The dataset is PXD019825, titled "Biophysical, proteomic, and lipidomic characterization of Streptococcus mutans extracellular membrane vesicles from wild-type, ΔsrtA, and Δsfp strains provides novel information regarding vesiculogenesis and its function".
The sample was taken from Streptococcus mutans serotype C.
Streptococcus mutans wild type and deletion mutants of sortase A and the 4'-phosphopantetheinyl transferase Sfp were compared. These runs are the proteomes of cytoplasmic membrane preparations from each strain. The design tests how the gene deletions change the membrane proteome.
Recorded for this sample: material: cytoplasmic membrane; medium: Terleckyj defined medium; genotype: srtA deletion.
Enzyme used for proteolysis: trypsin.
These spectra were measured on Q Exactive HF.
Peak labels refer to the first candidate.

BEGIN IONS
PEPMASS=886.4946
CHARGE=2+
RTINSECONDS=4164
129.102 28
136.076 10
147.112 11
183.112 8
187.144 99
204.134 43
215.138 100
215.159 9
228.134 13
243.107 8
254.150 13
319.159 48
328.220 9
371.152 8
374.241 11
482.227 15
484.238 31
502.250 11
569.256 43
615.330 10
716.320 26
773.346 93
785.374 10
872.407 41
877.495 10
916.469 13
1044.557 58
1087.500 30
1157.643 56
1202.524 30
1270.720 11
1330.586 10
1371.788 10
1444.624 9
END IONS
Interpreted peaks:
* 147.112 = y(1)
* 374.241 = y(3)
* 916.469 = y(8)
* 1044.557 = y(9)
* 1157.643 = y(10)
* 1270.720 = y(11)
* 1371.788 = y(12)
* 502.250 = b(5)
* 615.330 = b(6)
* 129.102 = y(1)-18
* 183.112 = b(2)-18
* 254.150 = b(3)-18
* 484.238 = b(5)-18
* 877.495 = p-18^2
ID: ISAETIIKEQGLDNLK 0.90
Precursor mass error: +1.1 ppm; Observed mass: 1770.975 Da; Order not fixed by the main ion series: I1-E4, E9-D13, N14-L15
Probable second peptide in the scan: TLLNQDSQVGFSYDGK, 2+, precursor 886.43. Ions: y(2) 204.134, b(2) 215.138, y(3) 319.159, b(3) 328.220, y(5) 569.256, y(6) 716.320, y(7) 773.346, y(8) 872.407, y(10) 1087.500, y(11) 1202.524, y(12) 1330.586, y(13) 1444.624